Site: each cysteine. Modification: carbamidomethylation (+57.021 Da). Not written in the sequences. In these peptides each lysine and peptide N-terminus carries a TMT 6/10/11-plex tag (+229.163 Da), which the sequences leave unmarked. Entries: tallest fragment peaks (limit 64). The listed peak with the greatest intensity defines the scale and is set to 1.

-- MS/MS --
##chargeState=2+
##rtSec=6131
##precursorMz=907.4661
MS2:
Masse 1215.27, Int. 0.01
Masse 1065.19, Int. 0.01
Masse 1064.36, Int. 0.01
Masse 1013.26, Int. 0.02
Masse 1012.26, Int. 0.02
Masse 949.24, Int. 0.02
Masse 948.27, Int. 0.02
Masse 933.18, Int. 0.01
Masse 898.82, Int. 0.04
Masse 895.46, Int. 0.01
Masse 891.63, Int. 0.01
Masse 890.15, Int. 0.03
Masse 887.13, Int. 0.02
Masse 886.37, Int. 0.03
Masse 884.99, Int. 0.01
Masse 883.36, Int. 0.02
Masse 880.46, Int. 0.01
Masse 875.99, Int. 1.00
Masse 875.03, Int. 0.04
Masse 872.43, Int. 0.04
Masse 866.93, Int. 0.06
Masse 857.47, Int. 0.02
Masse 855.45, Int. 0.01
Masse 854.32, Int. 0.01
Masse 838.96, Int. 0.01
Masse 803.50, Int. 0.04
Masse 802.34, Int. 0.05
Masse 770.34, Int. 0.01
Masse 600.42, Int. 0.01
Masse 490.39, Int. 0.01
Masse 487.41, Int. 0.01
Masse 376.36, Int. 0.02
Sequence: EQLSDMMM(+15.99)INK
How sure: leaning
Lower-ranked matches: EQLSDMM(+15.99)MINK (doubtful); EQLSDM(+15.99)MMINK (doubtful)
From protein: Ras GTPase-activating-like protein IQGAP1 (IQGAP1, P46940); Residues: 943-953
Assigned peaks for the first candidate:
b5 802.34

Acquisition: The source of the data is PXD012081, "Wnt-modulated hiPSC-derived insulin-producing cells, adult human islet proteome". Origin (species): Homo sapiens. Conditions of this sample: run type: fraction series; material: hiPSC-derived pancreatic endocrine cells and adult pancreatic islets (mixed in TMT pool); extract: basic pH reversed-phase peptide fraction. Enzyme used for proteolysis: trypsin. Mass spectrometer: Orbitrap Fusion. Fragmentation method: CID. Fragment m/z values are accurate only to about 0.5.